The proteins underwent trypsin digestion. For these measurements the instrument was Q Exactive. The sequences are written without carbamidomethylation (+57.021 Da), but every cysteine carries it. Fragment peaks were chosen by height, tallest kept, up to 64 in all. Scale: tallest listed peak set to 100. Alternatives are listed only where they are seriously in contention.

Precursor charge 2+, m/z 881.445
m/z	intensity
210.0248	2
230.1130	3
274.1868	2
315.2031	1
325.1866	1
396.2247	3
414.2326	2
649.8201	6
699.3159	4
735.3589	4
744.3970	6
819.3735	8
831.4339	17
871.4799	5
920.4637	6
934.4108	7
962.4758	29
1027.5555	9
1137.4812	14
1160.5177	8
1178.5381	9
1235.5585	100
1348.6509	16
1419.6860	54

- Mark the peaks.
  b3 230.1130 | y2 274.1868 | b4-H2O 325.1866 | b5-H2O 396.2247 | b5 414.2326 | y7 744.3970 | y8 831.4339 | y9 962.4758 | y11-H2O 1160.5177 | y11 1178.5381 | y12 1235.5585 | y13 1348.6509 | y14 1419.6860

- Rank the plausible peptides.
  SAAIALGSEMSGGIQDVR
Conf.: very strong

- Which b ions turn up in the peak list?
  b3 and b5.

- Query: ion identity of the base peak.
  You are looking at y12 at m/z 1235.5585, which corresponds to the last 12 residues (GSEMSGGIQDVR), charge 1+.